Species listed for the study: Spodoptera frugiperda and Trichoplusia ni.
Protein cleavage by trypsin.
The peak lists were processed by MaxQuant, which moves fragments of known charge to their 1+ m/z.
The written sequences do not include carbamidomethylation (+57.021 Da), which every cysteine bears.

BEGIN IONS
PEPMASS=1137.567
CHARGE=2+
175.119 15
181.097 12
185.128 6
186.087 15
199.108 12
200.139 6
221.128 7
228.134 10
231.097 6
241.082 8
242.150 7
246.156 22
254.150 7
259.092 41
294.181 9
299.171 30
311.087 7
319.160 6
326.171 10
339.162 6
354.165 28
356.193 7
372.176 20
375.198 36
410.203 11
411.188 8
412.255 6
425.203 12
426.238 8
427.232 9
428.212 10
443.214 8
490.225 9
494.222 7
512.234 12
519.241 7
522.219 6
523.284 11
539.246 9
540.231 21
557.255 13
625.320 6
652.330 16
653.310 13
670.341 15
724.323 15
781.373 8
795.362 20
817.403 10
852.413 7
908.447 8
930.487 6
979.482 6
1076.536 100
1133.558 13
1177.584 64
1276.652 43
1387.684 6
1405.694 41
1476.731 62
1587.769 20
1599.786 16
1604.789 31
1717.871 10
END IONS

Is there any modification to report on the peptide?
No.

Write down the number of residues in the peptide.
Length: 21 residues.

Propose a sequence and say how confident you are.
EEIANLQAEVTPALAAYDEAR
Probability: 99%
Lower-ranked matches: n/a

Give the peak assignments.
y1 = 175.119 | int. TP-H2O = 181.097 | int. IA = 185.128 | int. AN = 186.087 | int. TP = 199.108 | int. NL-CO = 200.139 | int. NL = 228.134 | a2 = 231.097 | b2-H2O = 241.082 | int. LQ = 242.150 | y2 = 246.156 | b2 = 259.092 | int. IAN = 299.171 | b3-H2O = 354.165 | int. NLQ = 356.193 | b3 = 372.176 | y3 = 375.198 | int. IANL = 412.255 | b4-H2O = 425.203 | int. ANLQ = 427.232 | int. EIAN = 428.212 | b4 = 443.214 | y4 = 490.225 | b5-H2O = 539.246 | b5-NH3 = 540.231 | b5 = 557.255 | b6-H2O = 652.330 | b6-NH3 = 653.310 | b6 = 670.341 | y6 = 724.323 | b7-NH3 = 781.373 | y7 = 795.362 | b8-NH3 = 852.413 | y8 = 908.447 | y9 = 979.482 | y10 = 1076.536 | y11 = 1177.584 | y12 = 1276.652 | y13-H2O = 1387.684 | y13 = 1405.694 | y14 = 1476.731 | y15-NH3 = 1587.769 | y15 = 1604.789 | y16 = 1717.871

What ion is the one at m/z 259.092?
The ion observed at m/z 259.092 is b2. It represents the first 2 residues (EE), charge 1+.

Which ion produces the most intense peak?
Assignment for m/z 1076.536: y10, i.e. the last 10 residues (PALAAYDEAR), charge 1+.

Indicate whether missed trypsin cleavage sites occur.
No site was missed.

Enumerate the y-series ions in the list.
y1, y2, y3, y4, y6, y7, y8, y9, y10, y11, y12, y13, y14, y15 and y16.